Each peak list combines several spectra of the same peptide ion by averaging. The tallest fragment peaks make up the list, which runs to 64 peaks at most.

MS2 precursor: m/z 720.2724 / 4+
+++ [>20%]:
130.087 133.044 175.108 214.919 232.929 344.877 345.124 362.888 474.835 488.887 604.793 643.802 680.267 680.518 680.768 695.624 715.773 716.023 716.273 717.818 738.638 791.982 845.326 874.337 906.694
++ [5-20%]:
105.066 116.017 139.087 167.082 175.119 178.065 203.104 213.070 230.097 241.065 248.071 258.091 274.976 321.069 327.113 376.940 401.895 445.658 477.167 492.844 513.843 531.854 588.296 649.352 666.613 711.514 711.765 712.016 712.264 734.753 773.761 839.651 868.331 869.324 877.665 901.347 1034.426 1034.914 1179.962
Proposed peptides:
1. C(+57.02)PSC(+57.02)C(+57.02)ESSC(+57.02)C(+57.02)RPC(+57.02)C(+57.02)C(+57.02)LRPVC(+57.02)GR (prob. 0.90)
Calculated monoisotopic mass: 2877.0606 Da
Explained intensity: 53%
Backbone bonds with an ion: 10 of 21
Source protein: Keratin-associated protein 4-12 (KRTAP4-12, Q9BQ66)
Position in protein: 152-173
Stretches of unproven order: S8-R11, P12-R17, P18-G21
What each peak is: 133.044 [a1]; 175.119 [y1]; 230.097 [a2]; 248.071 [int SC(+57.02)]; 258.091 [b2]; 321.069 [int C(+57.02)C(+57.02)]; 327.113 [b3-H2O]; 345.124 [b3]; 477.167 [int C(+57.02)C(+57.02)R]; 588.296 [y5]; 666.613 [y15+++]; 680.267 [y21++++]; 680.518 [y21++++ isotope]; 680.768 [y21++++ 2nd isotope]; 695.624 [y16+++]; 715.773 [precursor-H2O++++]; 716.023 [precursor-NH3++++]; 716.273 [precursor-NH3++++ isotope]; 717.818 [y11++]; 738.638 [y17+++]; 791.982 [y18+++]; 845.326 [y19+++]; 874.337 [y20+++]; 906.694 [y21+++]; 1034.426 [y16-NH3++]; 1034.914 [y16-NH3++ isotope]

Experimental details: The sample was obtained from Homo sapiens. Fragmentation type: HCD.